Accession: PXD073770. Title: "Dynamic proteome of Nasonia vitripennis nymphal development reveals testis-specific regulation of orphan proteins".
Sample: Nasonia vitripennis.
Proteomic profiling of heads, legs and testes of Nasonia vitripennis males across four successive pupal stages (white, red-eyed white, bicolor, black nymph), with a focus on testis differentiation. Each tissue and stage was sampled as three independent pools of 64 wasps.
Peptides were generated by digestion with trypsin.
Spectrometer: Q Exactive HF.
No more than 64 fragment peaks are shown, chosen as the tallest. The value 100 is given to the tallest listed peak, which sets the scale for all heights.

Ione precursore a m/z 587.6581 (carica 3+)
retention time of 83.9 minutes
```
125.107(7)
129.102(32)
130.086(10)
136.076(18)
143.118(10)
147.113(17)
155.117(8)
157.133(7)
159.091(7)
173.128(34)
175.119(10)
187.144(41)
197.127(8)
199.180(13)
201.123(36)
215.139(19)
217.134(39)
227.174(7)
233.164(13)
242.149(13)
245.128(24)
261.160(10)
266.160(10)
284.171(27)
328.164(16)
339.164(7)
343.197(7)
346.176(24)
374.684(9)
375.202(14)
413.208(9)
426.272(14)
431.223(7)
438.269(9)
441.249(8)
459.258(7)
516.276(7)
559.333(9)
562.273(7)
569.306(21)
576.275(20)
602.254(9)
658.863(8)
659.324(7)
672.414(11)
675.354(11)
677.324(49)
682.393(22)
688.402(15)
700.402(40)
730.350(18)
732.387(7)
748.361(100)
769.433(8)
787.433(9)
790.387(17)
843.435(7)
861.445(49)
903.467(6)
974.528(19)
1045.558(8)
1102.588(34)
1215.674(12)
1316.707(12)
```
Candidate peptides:
#1 LSPFTLGALIATYEHK (very strong, 99%)
Modifications: none
Chemical formula: C83H129N19O23
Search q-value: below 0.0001
Protein match: Glucose-6-phosphate isomerase (100115189, A0A7M6UW58)
Species: Nasonia vitripennis
Observed mass: 1759.952 Da
Order not fixed by the main ion series: L1-S2, P3-F4, Y13-E14
Fragment annotation: 129.10 [y1-H2O+]; 130.09 [y1-NH3+]; 136.08 [Imm-Y]; 147.11 [y1+]; 173.13 [a2+]; 187.14 [int TL-CO]; 197.13 [int TL-H2O]; 199.18 [int LI-CO]; 201.12 [b2+]; 215.14 [int TL]; 217.13 [int PF-CO]; 227.17 [int LI]; 242.15 [int LGA]; 245.13 [int PF]; 266.16 [y2-H2O+]; 284.17 [y2+]; 328.16 [int PFT-H2O]; 339.16 [y5++]; 343.20 [int TLGA]; 346.18 [int PFT]; 374.68 [y6++]; 431.22 [y7++]; 459.26 [int PFTL]; 516.28 [int PFTLG]; 576.28 [y4+]; 658.86 [y12++]; 677.32 [y5+]; 730.35 [y6-H2O+]; 748.36 [y6+]; 787.43 [b8+]; 843.44 [y7-H2O+]; 861.45 [y7+]; 974.53 [y8+]; 1045.56 [y9+]; 1102.59 [y10+]; 1215.67 [y11+]; 1316.71 [y12+]
Probable co-eluting peptide: TGDGVLIAEIDLNLC[+57.0215]R, 3+, precursor 586.97. Ions: 175.12 [y1+]; 562.27 [y4+]; 675.35 [y5+]; 790.39 [y6+]; 903.47 [y7+]